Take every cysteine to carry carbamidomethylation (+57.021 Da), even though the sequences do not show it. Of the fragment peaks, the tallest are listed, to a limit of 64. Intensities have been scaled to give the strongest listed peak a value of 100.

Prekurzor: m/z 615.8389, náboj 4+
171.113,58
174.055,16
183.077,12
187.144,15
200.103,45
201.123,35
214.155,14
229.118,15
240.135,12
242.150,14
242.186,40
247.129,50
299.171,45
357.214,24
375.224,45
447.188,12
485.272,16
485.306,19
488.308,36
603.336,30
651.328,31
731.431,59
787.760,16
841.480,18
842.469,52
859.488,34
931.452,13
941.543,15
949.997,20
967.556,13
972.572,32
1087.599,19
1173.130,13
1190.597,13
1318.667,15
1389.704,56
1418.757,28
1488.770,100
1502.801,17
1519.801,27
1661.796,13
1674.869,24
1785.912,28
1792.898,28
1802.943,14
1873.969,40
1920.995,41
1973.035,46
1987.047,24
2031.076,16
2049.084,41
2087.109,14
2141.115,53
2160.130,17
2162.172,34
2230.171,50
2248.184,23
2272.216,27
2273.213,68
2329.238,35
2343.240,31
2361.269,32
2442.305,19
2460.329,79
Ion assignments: {"247.129": "y2", "375.224": "y3", "488.308": "y4", "603.336": "y5", "731.431": "y6", "859.488": "y7", "972.572": "y8", "1087.599": "y9", "1418.757": "y11", "1519.801": "y12", "1792.898": "y15", "1920.995": "y16", "2049.084": "y17", "2162.172": "y18", "2361.269": "y20", "787.760": "y20 3+", "171.113": "b2", "299.171": "b3", "941.543": "b9", "1488.770": "b13", "1973.035": "b17", "2329.238": "b20", "229.118": "y2-H2O", "357.214": "y3-H2O", "841.480": "y7-H2O", "842.469": "y7-NH3", "2031.076": "y17-H2O", "2272.216": "y19-H2O", "2273.213": "y19-NH3", "2343.240": "y20-H2O", "2460.329": "prec", "200.103": "int AQ", "214.155": "int QL-CO", "242.150": "int QL", "242.186": "int LK", "447.188": "int LW(diox)D", "485.272": "int DIQK", "485.306": "int KDLK"}
Interpretation: VAQLKKSADTLW(diox)DIQKDLKDL (fairly high)
Molecular formula: C109H182N28O36 | Theoretical neutral mass: 2459.3272 Da | Share of listed intensity explained: 69% | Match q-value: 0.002 | From protein: L-lactate dehydrogenase B chain (LDHB, P07195) | Position in protein: 314-334 | Observed mass: 2459.326 Da | Order not fixed by the main ion series: S7-D9, L11-W12

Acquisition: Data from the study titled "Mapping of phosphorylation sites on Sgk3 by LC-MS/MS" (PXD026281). The sample was obtained from Homo sapiens. Affinity- and ion-exchange-purified Sgk3 was reduced, alkylated with iodoacetamide, digested with GluC in urea/ammonium bicarbonate, and desalted on C18 stagetips. Nano-LC on a C18 column with a 60 min gradient, then data-dependent HCD on a Q Exactive HF or HF-X. Sample details: strain: HEK 293T cells (expression host); material: purified recombinant Sgk3 protein; extract: GluC digest. The protein sample was treated with Glu-C for digestion. The peak lists were processed by MaxQuant, which moves fragments of known charge to their 1+ m/z.